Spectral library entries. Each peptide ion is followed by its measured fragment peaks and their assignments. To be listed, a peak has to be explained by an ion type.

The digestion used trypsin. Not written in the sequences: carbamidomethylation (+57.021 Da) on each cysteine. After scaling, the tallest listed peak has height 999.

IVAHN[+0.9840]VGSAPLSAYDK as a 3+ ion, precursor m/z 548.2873
ion at 129.102, 588 [y1-18]
ion at 130.086, 304 [y1-17]
ion at 131.081, 53 [SA-28 internal]
ion at 136.076, 479 [Y immonium]
ion at 147.113, 475 [y1]
ion at 159.077, 79 [SA internal]
ion at 169.097, 40 [AP internal]
ion at 183.149, 623 [PL-28 internal]
ion at 185.165, 242 [a2]
ion at 209.104, 181 [AH internal]
ion at 211.144, 258 [PL internal]
ion at 213.160, 48 [b2]
ion at 253.093, 101 [HN[+0.9840] internal]
ion at 262.139, 293 [y2]
ion at 298.178, 56 [PLS internal]
ion at 324.128, 75 [AHN[+0.9840] internal]
ion at 369.214, 101 [SAPL internal]
ion at 421.254, 67 [b4]
ion at 423.199, 85 [VAHN[+0.9840] internal]
ion at 425.201, 286 [y3]
ion at 496.241, 107 [y4]
ion at 536.281, 113 [b5]
ion at 583.271, 999 [y5]
ion at 607.358, 79 [a6]
ion at 635.352, 86 [b6]
ion at 678.348, 290 [y6-18]
ion at 692.376, 74 [b7]
ion at 696.354, 345 [y6]
ion at 761.396, 480 [b8-18]
ion at 779.404, 282 [b8]
ion at 793.408, 728 [y7]
ion at 832.425, 193 [b9-18]
ion at 850.449, 108 [b9]
Confidence in the match: almost certain, 99%

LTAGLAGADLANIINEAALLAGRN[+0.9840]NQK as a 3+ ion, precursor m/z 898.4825
ion at 197.130, 435 [b2-18]
ion at 215.141, 198 [b2]
ion at 230.114, 396 [TAG internal]
ion at 242.148, 288 [AGL internal]
ion at 343.199, 475 [b4]
ion at 389.214, 357 [y3]
ion at 700.344, 277 [y6-17]
ion at 717.355, 277 [y6]
ion at 788.410, 437 [y7]
ion at 813.441, 238 [y15^2]
ion at 901.491, 248 [y8]
ion at 1014.574, 238 [y9]
ion at 1084.060, 554 [y21^2]
ion at 1285.677, 327 [y12]
ion at 1399.727, 713 [y13]
ion at 1924.042, 288 [y18]
ion at 2238.146, 999 [y22]
Confidence in the match: highly likely, 90%